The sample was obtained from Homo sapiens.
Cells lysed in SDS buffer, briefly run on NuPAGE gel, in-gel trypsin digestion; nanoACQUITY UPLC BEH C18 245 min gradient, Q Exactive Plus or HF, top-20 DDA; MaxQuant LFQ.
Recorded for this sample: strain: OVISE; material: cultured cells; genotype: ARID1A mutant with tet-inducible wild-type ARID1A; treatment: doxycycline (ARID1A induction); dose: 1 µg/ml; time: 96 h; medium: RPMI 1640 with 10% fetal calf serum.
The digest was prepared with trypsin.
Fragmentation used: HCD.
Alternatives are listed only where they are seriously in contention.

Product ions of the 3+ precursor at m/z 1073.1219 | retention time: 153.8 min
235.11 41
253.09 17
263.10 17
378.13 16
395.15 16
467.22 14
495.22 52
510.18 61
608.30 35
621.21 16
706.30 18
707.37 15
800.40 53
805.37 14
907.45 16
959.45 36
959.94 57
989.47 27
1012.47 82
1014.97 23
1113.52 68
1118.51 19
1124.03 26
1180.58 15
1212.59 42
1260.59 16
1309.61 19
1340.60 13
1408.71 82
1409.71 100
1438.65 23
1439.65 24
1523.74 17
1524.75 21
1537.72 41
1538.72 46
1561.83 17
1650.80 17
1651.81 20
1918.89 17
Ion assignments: 467.22 y3 | 800.40 y6 | 1012.47 y8 | 1113.52 y9 | 1212.59 y10 | 1408.71 y12 | 1523.74 y13 | 959.45 y16 2+ | 1124.03 y19 2+ | 1180.58 y20 2+ | 1260.59 y21 2+ | 1340.60 y22 2+ | 263.10 b2 | 378.13 b3 | 1014.97 y17-H2O 2+ | 235.11 a2 | 253.09 HD internal | 395.15 PC[Carbamidomethyl]H internal | 510.18 PC[Carbamidomethyl]HD internal | 706.30 PC[Carbamidomethyl]HDPV internal | 959.94 y16 2+ isotope | 1409.71 y12 isotope | 1524.75 y13 isotope
Peptide: DFDC[Carbamidomethyl]C[Carbamidomethyl]C[Carbamidomethyl]LSLQ[Deamidated]PC[Carbamidomethyl]HDPVVTPDGYLYER
Estimated confidence: near certain, 98%
Competing matches: none close
Elemental formula: C137H201N35O47S4; Calculated mass: 3216.3297 Da; Error: +4.4 ppm; Species: Homo sapiens